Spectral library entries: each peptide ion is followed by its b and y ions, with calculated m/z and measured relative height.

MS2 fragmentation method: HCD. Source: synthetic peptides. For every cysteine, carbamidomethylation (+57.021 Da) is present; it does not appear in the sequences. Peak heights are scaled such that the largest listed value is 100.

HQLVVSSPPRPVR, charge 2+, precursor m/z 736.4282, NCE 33
175.119 | 52% y1
266.125 | 100% b2
371.240 | 25% y3
379.209 | 44% b3
478.277 | 44% b4
547.327 | 3% y10(2+)
577.346 | 16% b5
603.870 | 18% y11(2+)
649.372 | 3% b12(2+)
664.378 | 7% b6
667.899 | 54% y12(2+)
721.447 | 49% y6
751.410 | 9% b7
808.479 | 15% y7
895.511 | 33% y8
994.579 | 34% y9
1093.648 | 24% y10
1101.616 | 14% b10
1206.732 | 48% y11
1297.738 | 20% b12
1334.790 | 9% y12

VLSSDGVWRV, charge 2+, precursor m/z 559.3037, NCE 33
213.160 | 20% b2
274.187 | 2% y2
300.192 | 3% b3
460.267 | 8% y3
500.764 | 2% b9(2+)
616.357 | 27% y5
731.383 | 10% y6
818.416 | 21% y7
905.448 | 100% y8
1000.521 | 1% b9
1018.532 | 11% y9

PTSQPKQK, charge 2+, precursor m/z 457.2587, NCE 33
147.113 | 32% y1
199.108 | 33% b2
275.171 | 15% y2
286.140 | 5% b3
403.266 | 7% y3
408.732 | 8% y7(2+)
414.198 | 17% b4
500.319 | 100% y4
628.378 | 5% y5
639.346 | 7% b6
715.410 | 59% y6
767.405 | 4% b7
816.457 | 72% y7

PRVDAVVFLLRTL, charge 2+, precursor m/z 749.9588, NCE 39
132.102 | 9% y1
233.150 | 16% y2
254.161 | 71% b2
319.685 | 4% b6(2+)
353.230 | 7% b3
369.219 | 11% b7(2+)
389.251 | 17% y3
442.753 | 8% b8(2+)
468.257 | 100% b4
499.295 | 3% b9(2+)
502.335 | 13% y4
539.294 | 16% b5
615.419 | 12% y5
633.888 | 33% b11(2+)
638.362 | 41% b6
684.411 | 8% b12(2+)
701.432 | 11% y12(2+)
737.430 | 77% b7
762.487 | 24% y6
861.556 | 29% y7
884.499 | 68% b8
960.624 | 21% y8
997.583 | 40% b9
1031.661 | 75% y9
1110.667 | 13% b10
1146.688 | 32% y10
1245.757 | 47% y11

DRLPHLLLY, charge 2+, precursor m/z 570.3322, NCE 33
182.081 | 5% y1
272.135 | 2% b2
295.165 | 12% y2
310.169 | 70% b5(2+)
366.711 | 100% b6(2+)
385.219 | 3% b3
423.253 | 59% b7(2+)
479.795 | 11% b8(2+)
482.272 | 3% b4
619.331 | 42% b5
732.415 | 17% b6
845.499 | 13% b7
958.583 | 2% b8

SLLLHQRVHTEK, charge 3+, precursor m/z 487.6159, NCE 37
147.113 | 42% y1
201.123 | 84% b2
276.155 | 17% y2
314.207 | 16% b3
377.203 | 36% y3
424.759 | 3% b7(2+)
449.249 | 10% y7(2+)
514.262 | 14% y4
517.778 | 100% y8(2+)
574.320 | 49% y9(2+)
613.330 | 16% y5
630.862 | 61% y10(2+)
687.404 | 3% y11(2+)
848.510 | 3% b7
897.490 | 50% y7
1034.549 | 24% y8

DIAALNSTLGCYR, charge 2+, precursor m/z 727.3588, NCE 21
175.119 | 7% y1
229.118 | 26% b2
300.155 | 46% b3
338.182 | 11% y2
371.193 | 79% b4
484.277 | 40% b5
485.724 | 2% y8(2+)
498.213 | 12% y3
542.266 | 6% y9(2+)
555.234 | 57% y4
577.785 | 11% y10(2+)
598.320 | 13% b6
613.303 | 38% y11(2+)
668.318 | 27% y5
685.352 | 11% b7
769.366 | 28% y6
786.399 | 5% b8
856.398 | 42% y7
899.483 | 8% b9
956.505 | 4% b10
970.441 | 100% y8
1083.525 | 50% y9
1116.535 | 3% b11
1154.562 | 26% y10
1225.599 | 16% y11
1279.599 | 2% b12

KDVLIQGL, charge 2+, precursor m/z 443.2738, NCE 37
132.102 | 100% y1
189.123 | 69% y2
244.129 | 53% b2
317.182 | 5% y3
343.198 | 37% b3
456.282 | 93% b4
569.366 | 31% b5
754.446 | 1% b7

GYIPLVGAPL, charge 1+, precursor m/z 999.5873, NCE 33
221.092 | 19% b2
229.155 | 100% y2
300.192 | 10% y3
334.176 | 23% b3
357.213 | 1% y4
431.229 | 39% b4
456.282 | 10% y5
544.313 | 10% b5
643.381 | 11% b6
666.419 | 35% y7
700.403 | 7% b7
771.440 | 16% b8
779.503 | 2% y8
868.493 | 2% b9

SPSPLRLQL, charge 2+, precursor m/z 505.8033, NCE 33
132.102 | 20% y1
185.092 | 46% b2
260.160 | 4% y2
272.124 | 12% b3
369.177 | 3% b4
370.245 | 24% y6(2+)
413.761 | 2% y7(2+)
462.287 | 9% y8(2+)
529.346 | 6% y4
638.362 | 3% b6
642.430 | 15% y5
739.482 | 100% y6
751.446 | 3% b7
826.515 | 74% y7
879.505 | 6% b8
923.567 | 4% y8